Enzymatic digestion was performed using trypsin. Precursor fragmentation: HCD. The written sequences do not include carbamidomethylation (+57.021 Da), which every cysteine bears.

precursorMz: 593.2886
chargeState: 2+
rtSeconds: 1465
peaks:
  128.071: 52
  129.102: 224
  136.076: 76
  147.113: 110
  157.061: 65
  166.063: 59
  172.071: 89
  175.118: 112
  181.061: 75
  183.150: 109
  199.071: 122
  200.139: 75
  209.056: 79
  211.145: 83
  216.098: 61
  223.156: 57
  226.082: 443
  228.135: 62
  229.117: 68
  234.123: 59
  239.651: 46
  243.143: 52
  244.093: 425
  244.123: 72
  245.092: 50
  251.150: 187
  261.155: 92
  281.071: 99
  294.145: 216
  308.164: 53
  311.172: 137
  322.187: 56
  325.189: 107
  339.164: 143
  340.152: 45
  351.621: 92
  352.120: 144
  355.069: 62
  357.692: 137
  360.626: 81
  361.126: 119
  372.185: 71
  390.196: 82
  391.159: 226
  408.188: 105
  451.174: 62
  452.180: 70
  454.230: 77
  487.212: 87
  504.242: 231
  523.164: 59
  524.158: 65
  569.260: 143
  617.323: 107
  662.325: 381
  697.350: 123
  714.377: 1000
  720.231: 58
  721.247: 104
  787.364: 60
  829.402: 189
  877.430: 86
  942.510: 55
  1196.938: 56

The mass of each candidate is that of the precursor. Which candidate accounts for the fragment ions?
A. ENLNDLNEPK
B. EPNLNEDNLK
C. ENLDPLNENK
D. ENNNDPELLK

C; ENLDPLNENK.

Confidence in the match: 0.99
Marked peaks: 129.102 (y1-H2O), 147.113 (y1), 183.150 (internal PL-CO), 200.139 (internal NL-CO), 211.145 (internal PL), 216.098 (a2), 226.082 (b2-H2O), 228.135 (internal NL), 229.117 (internal LD), 243.143 (y2-H2O), 244.093 (b2), 261.155 (y2), 325.189 (internal PLN), 339.164 (b3-H2O), 340.152 (b3-NH3), 357.692 (y6²⁺), 372.185 (y3-H2O), 390.196 (y3), 454.230 (internal PLNE), 487.212 (y4-NH3), 504.242 (y4), 569.260 (b5), 617.323 (y5), 697.350 (y6-NH3), 714.377 (y6), 829.402 (y7)